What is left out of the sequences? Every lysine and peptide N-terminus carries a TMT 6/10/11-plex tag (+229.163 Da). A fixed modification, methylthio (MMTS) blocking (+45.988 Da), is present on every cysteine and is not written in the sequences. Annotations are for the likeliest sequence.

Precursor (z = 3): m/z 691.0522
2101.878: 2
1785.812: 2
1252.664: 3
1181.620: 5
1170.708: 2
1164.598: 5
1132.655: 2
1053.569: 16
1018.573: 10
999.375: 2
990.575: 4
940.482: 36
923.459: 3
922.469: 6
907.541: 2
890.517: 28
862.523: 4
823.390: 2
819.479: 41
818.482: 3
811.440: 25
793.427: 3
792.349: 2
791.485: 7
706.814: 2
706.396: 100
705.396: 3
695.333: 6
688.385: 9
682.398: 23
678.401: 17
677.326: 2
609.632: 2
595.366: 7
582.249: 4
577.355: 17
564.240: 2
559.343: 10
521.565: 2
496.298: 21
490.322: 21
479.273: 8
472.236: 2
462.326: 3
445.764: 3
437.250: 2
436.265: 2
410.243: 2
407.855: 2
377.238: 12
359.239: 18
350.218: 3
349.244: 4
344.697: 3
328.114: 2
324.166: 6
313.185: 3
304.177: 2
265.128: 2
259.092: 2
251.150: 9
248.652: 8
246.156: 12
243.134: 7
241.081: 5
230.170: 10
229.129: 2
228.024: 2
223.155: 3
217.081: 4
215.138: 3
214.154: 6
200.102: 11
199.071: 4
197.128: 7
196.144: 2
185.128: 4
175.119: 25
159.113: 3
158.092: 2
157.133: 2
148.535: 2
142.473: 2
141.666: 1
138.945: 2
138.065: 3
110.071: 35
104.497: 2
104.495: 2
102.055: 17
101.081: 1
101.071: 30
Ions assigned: b4 706.396, b5 819.479, y8 940.482, H immonium 110.071, Q immonium 101.071, b6 890.517, y7 811.440, y1 175.119, y6 682.398, b2 490.322, y4 496.298, y3 359.239, E immonium 102.055, a4 678.401, b3 577.355, y9 1053.569, b1 377.238, y2 246.156, internal-AQ 200.102, b7 1018.573, b3-H2O 559.343, cleaved tag 230.170, internal-HL 251.150, b4-H2O 688.385, y4(2+) 248.652, y4-NH3 479.273, y5 595.366, a5 791.485, internal-EL 243.134, internal-SVH 324.166, y8-H2O 922.469, y10 1181.620, y10-NH3 1164.598, internal-EE-H2O 241.081, internal-LA 185.128, internal-SE-H2O 199.071, a6 862.523, internal-SE 217.081, a7 990.575, a1 349.244, internal-HL-CO 223.155, y7-H2O 793.427, internal-LAQ 313.185, y8-NH3 923.459, a2 462.326, y11 1252.664, internal-EL-CO 215.138, internal-VHL 350.218, internal-EE 259.092, internal-SVHL 437.250, y2-NH3 229.129, y1-NH3 158.092, internal-LA-CO 157.133
Proposed peptide: FLSELAQLEESVHLAR (0.99)
Molecular formula: C90[13C]4H152N23[15N]O28 | Error: +1.7 ppm | Intensity explained: 87% | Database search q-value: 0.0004 | Organism: Oryctolagus cuniculus | Neutral mass: 2070.135 Da | Residues whose order the peaks leave open: none

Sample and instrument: The analysed material came from Oryctolagus cuniculus. Sample details: strain: New Zealand White; material: left ventricular myocardium; tmt channels: daunorubicin-treated and saline control, 3 animals each. Proteolytic enzyme: trypsin. Instrument and fragmentation method: Q Exactive, HCD.